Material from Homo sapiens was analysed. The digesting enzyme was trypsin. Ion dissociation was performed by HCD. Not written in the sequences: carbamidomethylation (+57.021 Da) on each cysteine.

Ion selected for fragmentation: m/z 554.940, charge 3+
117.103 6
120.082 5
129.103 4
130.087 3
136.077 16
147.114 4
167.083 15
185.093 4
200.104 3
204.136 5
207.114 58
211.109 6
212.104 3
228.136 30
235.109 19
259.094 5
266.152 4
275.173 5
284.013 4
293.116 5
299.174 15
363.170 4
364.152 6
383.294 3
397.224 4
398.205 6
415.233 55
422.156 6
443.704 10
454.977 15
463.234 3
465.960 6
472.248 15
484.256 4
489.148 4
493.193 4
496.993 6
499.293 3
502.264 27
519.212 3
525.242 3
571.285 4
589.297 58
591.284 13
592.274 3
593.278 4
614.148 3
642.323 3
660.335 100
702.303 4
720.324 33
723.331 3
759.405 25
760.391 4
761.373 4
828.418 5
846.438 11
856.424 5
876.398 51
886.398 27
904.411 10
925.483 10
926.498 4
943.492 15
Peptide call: VQAYEEPSVASSPNGK
How sure: 99%
Also possible: none in contention
PTMs: none | Explained intensity: 79% | Organism: Homo sapiens | Observed mass: 1661.798 Da | Residues whose order the peaks leave open: V1-Q2, Y4-E5, P13-N14
Marked peaks: y7 660.335 | y6 589.297 | int(AY-CO) 207.114 | y4 415.233 | b6 720.324 | b2 228.136 | y5 502.264 | b8-H2O 886.398 | y8 759.405 | int(AY) 235.109 | Y immonium 136.077 | int(PS-H2O) 167.083 | b3 299.174 | y10 943.492 | y10++ 472.248 | b5 591.284 | y9 846.438 | b8 904.411 | y10-H2O 925.483 | int(AYE) 364.152 | b2-NH3 211.109 | y4-NH3 398.205 | int(YEE) 422.156 | int(EE) 259.094 | int(YE) 293.116 | y2 204.136 | y1-H2O 129.103 | y1 147.114 | int(QAY) 363.170 | y4-H2O 397.224 | int(AYEE) 493.193 | int(PS) 185.093 | y6-H2O 571.285 | y5-H2O 484.256 | y1-NH3 130.087 | y7-H2O 642.323 | int(YEEP) 519.212 | int(PN) 212.104 | int(QA) 200.104